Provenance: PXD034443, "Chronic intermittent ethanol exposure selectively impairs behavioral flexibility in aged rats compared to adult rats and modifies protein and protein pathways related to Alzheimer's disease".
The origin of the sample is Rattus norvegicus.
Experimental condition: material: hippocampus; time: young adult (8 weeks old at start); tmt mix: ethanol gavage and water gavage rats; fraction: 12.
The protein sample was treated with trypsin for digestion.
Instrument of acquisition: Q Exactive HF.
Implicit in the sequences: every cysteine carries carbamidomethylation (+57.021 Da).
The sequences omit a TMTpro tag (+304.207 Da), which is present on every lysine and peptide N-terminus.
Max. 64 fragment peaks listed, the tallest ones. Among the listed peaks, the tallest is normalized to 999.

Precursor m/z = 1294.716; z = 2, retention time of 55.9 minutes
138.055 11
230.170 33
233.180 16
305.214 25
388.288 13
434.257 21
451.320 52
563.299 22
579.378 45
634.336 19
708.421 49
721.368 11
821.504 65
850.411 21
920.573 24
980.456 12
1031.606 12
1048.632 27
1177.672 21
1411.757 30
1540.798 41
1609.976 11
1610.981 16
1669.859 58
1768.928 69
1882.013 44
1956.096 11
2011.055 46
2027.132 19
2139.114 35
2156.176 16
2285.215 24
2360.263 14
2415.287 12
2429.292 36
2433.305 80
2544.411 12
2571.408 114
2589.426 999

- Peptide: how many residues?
  14 residues.

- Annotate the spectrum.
  y1 +K: 451.320
y2 +Q: 579.378
y3 +E: 708.421
y4 +L: 821.504
y5 +V: 920.573
y6 +Q: 1048.632
y7 +E: 1177.672
y8 +K: 1609.976
b1 +E: 434.257
b2 +E: 563.299
b3 +A: 634.336
b4 +S: 721.368
b5 +E: 850.411
b7 +EK: 1411.757
b8 +E: 1540.798
y6-NH3: 1031.606
whole tag: 305.214
y8 iso1: 1610.981

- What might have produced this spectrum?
  1. EEASEEKEQVLEQK [99%]